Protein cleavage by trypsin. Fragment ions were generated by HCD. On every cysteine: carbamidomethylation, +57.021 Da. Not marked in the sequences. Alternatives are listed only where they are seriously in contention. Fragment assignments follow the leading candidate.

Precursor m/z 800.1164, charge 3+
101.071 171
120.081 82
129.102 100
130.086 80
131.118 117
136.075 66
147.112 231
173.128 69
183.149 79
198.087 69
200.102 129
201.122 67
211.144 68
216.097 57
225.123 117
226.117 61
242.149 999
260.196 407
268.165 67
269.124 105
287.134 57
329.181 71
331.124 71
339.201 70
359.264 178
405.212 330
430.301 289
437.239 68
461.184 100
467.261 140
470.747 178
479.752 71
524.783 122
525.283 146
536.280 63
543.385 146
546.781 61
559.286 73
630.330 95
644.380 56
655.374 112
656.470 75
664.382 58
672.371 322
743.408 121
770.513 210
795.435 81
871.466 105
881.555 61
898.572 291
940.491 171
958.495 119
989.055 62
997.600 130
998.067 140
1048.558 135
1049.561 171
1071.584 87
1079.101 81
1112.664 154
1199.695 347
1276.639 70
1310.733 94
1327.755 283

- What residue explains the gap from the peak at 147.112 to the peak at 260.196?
  The difference is 113.084, which corresponds to leucine or isoleucine (L/I), residue mass 113.084.

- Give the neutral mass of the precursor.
  Neutral mass = 3 × (m/z − 1.00728) = 2397.327 Da.

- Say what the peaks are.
  - y1, 147.112
- y2, 260.196
- y3, 359.264
- y4, 430.301
- y5, 543.385
- y6, 656.470
- y7, 770.513
- y8, 898.572
- y10, 1112.664
- y11, 1199.695
- y12, 1327.755
- y12++, 664.382
- y20++, 1079.101
- b2, 242.149
- b3, 405.212
- b5, 559.286
- b6, 672.371
- b7, 743.408
- b8, 871.466
- b9, 958.495
- b10, 1071.584
- y1-H2O, 129.102
- y1-NH3, 130.086
- y12-NH3, 1310.733
- y12-H2O++, 655.374
- y19-NH3++, 989.055
- b2-NH3, 225.123
- b9-H2O, 940.491
- a6, 644.380
- int(SI-CO), 173.128
- int(QS-H2O), 198.087
- int(AQ), 200.102
- int(SI), 201.122
- int(QS), 216.097
- int(PGI), 268.165
- int(AQS-H2O), 269.124
- int(AQS), 287.134
- int(QSI), 329.181
- int(QSD), 331.124
- int(PGIA), 339.201
- int(PGIAQ), 467.261
- imm(Q), 101.071
- imm(Y), 136.075

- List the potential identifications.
  IQYPGIAQSIQSDVQNLLAVLK (0.99)